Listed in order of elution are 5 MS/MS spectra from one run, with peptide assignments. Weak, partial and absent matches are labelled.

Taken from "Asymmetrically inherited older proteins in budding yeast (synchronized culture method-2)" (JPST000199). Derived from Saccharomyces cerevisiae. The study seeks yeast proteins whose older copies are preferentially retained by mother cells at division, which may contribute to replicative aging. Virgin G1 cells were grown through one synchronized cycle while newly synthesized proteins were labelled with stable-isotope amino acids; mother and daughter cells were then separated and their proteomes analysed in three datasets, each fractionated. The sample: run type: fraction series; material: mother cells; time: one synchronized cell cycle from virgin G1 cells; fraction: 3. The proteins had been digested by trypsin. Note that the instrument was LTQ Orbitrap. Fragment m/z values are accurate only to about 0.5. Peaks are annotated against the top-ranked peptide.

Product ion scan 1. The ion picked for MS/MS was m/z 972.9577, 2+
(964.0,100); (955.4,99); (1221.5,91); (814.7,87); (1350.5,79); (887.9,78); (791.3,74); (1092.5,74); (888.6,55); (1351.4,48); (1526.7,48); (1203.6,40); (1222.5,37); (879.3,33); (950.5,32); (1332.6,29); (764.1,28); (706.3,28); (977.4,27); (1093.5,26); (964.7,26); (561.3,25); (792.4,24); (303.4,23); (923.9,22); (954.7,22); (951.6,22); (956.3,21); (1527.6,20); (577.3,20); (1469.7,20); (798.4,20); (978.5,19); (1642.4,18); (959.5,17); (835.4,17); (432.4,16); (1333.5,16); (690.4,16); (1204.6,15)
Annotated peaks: none
Proposed peptide: no peptide assigned
Observed mass: 1943.901 Da

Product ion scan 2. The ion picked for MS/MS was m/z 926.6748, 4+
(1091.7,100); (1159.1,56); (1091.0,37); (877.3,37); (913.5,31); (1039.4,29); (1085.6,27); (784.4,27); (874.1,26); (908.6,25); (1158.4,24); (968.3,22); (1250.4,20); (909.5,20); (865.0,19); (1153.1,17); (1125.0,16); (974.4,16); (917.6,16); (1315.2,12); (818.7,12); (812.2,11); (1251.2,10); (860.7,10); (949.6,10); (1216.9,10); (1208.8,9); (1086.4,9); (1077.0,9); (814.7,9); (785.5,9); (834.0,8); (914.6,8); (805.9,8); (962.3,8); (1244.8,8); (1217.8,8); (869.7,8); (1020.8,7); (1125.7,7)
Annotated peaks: y7+ = 784.4 | y7+ isotope = 785.5 | y15++ = 865.0 | y28+++ = 1020.8 | b11+ or b32+++ = 1158.4
Proposed peptide: TETTPDNVGQDIPVNAHSVHEEC[Carbamidomethyl]SSNTPVEINGR
Certainty: strong, 90%
Modified residues: carbamidomethylation on C23 | Calculated mass: 3702.6816 Da | Observed mass: 3702.670 Da

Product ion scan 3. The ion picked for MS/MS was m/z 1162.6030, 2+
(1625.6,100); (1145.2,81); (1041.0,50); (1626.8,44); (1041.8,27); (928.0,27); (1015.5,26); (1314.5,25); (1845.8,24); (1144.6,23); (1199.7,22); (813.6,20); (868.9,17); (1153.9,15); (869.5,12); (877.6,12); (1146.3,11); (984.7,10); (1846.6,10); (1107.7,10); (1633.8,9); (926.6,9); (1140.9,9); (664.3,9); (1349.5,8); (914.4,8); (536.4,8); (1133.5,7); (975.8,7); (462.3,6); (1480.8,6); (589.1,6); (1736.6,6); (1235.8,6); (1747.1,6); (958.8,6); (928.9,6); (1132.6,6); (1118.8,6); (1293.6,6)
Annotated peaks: y4+ = 462.3 | y14++ = 813.6 | a8+ = 869.5 | y15++ = 877.6 | y8+ = 926.6 | y16++ = 928.0 | y17++ = 984.7 | y18++ = 1041.0 | y10+ = 1199.7 | y11+ = 1314.5 | y14+ = 1625.6 | y14+ isotope = 1626.8 | b14-NH3+ = 1633.8 | y15-NH3+ = 1736.6 | b16-NH3+ = 1845.8 | b16-NH3+ isotope = 1846.6
Proposed peptide: QDLLTQPTIDC[Carbamidomethyl]LHDLVALMK
Certainty: strong, 90%
Modified residues: carbamidomethylation on C11 | Calculated mass: 2323.1916 Da | Observed mass: 2323.191 Da

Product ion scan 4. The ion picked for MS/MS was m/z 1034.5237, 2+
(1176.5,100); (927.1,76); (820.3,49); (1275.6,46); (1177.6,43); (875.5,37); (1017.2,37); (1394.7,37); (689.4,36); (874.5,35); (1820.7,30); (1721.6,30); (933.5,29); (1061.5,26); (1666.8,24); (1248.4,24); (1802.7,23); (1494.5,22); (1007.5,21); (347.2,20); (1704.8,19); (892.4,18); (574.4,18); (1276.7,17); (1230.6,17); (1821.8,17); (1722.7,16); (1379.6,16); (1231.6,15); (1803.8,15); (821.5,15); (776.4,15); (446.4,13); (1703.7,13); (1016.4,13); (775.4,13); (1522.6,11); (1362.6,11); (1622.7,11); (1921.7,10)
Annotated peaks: none
Proposed peptide: none found
Observed mass: 2067.033 Da

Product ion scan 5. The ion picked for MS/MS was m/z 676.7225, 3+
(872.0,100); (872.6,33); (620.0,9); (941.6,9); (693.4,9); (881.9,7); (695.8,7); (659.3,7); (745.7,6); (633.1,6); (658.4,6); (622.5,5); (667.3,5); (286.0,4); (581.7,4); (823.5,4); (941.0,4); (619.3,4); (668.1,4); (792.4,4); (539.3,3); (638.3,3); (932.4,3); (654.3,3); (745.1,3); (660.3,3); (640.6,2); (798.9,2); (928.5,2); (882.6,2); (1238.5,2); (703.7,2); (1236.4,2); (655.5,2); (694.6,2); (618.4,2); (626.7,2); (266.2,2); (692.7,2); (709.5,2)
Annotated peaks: none
Proposed peptide: unassigned
Observed mass: 2027.146 Da